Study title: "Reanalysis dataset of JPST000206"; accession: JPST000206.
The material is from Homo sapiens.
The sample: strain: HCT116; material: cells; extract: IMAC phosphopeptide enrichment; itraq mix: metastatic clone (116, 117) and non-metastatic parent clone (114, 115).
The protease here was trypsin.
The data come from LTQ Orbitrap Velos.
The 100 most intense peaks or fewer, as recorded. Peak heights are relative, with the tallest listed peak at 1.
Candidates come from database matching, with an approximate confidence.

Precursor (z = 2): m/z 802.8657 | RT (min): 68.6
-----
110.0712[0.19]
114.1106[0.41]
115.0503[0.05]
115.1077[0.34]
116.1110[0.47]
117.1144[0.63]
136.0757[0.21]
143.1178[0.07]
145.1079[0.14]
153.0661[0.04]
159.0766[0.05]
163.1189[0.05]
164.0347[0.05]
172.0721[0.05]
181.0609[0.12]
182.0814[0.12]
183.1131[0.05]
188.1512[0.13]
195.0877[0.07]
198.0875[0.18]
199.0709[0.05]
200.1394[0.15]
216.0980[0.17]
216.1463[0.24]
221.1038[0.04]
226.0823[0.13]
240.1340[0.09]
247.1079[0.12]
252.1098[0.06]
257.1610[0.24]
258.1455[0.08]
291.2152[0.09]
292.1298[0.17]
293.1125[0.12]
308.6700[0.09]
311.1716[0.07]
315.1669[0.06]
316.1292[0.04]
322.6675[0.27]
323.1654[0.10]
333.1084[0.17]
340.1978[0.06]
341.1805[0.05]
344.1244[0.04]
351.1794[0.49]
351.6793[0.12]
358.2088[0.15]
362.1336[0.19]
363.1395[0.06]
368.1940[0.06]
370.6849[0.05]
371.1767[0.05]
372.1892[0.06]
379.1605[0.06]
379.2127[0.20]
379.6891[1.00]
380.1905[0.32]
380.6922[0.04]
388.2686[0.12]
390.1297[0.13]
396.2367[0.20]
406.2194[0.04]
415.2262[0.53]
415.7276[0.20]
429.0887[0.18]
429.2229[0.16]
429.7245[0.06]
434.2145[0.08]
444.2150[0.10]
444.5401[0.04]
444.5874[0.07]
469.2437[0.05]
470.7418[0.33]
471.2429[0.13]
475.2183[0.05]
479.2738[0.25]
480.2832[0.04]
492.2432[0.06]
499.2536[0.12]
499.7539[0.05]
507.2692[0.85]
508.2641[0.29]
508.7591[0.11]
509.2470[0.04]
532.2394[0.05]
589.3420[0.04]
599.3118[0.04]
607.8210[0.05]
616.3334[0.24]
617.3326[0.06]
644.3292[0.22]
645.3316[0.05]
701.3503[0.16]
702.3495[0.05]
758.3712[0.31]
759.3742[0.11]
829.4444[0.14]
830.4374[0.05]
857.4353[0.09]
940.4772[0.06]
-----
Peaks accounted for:
110.0712: imm H
114.1106: tag reporter
115.0503: int(GG)
115.1077: tag reporter
116.1110: tag reporter
117.1144: tag reporter
136.0757: imm Y
145.1079: intact tag
159.0766: int(TG)
182.0814: y1+
188.1512: a1+
195.0877: int(HG)
216.1463: b1+
240.1340: int(GVT-H2O)
252.1098: int(HGG)
258.1455: int(GVT)
292.1298: y2-H2O+
293.1125: y2-NH3+
315.1669: int(GGVT)
351.1794: int(HGGV)
370.6849: b6-H2O++
371.1767: b6-NH3++
379.1605: y3-H3PO4+
379.2127: b2+
379.6891: b6++
380.1905: b6++ iso1
380.6922: b6++ iso2
429.2229: b7++
429.7245: b7++ iso1
470.7418: b8-H2O++
471.2429: b8-H2O++ iso1
479.2738: a3+
480.2832: a3+ iso1
492.2432: y4-H3PO4+
499.2536: b9-H2O++
499.7539: b9-H2O++ iso1
507.2692: b3+
508.2641: b3+ iso1
599.3118: b11-H3PO4++
616.3334: a4+
617.3326: a4+ iso1
644.3292: b4+
645.3316: b4+ iso1
701.3503: b5+
702.3495: b5+ iso1
758.3712: b6+
759.3742: b6+ iso1
829.4444: a7+
830.4374: a7+ iso1
857.4353: b7+
940.4772: b8-H2O+
Ranked matches:
1. [iTRAQ4plex]-AYQHGGVTGLS[Phospho]QY: 0.60
2. [iTRAQ4plex]-AYQHGGVT[Phospho]GLSQY: 0.40
The doubt is over which residue is modified.
From protein: Regulator of nonsense transcripts 1 (UPF1, Q92900)
Residues: 1117-1129
Taxon: Homo sapiens
Observed mass: 1603.717 Da